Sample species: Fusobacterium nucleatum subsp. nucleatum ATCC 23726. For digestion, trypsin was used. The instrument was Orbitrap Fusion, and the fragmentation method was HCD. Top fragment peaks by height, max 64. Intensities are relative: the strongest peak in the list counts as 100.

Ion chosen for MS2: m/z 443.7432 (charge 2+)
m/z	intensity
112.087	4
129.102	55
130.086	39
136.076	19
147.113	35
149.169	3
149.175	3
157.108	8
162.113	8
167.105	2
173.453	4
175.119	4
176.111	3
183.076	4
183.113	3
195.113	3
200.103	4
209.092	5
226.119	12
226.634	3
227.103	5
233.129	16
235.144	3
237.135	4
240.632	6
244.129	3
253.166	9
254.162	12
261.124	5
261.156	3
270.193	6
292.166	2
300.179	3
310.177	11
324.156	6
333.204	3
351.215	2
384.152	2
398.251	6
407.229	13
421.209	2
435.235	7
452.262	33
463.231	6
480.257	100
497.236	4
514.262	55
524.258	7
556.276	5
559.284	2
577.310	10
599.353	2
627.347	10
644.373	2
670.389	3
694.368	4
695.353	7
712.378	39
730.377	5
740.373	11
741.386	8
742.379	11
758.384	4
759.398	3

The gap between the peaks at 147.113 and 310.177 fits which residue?
Subtraction gives 163.064, which matches the residue mass of tyrosine (Y) (163.063).

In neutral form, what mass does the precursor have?
885.472 Da, the result of (m/z minus 1.00728) times 2.

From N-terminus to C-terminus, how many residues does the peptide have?
Its length is 7 residues.

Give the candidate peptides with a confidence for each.
RPPEPYK, probability 99%

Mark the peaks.
ion	m/z
imm. R-NH3	112.087
y1-H2O	129.102
y1-NH3	130.086
imm. Y	136.076
y1	147.113
int(PP)	195.113
int(PE-H2O)	209.092
int(PE)	227.103
int(PY-CO)	233.129
b2-NH3	237.135
b4++	240.632
b2	254.162
int(PY)	261.124
y2-H2O	292.166
y2	310.177
int(PPE)	324.156
b3-H2O	333.204
b3	351.215
y3	407.229
int(PPEP)	421.209
a4	452.262
b4-NH3	463.231
b4	480.257
b5	577.310
a6	712.378
y6	730.377
b6	740.373

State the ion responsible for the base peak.
m/z 480.257, ion b4, the first 4 residues (RPPE), charge 1+.

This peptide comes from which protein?
Large ribosomal subunit protein uL6 (rplF, Q8RIH1), residues 152 to 158.

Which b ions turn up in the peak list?
b2, b3, b4, b5 and b6.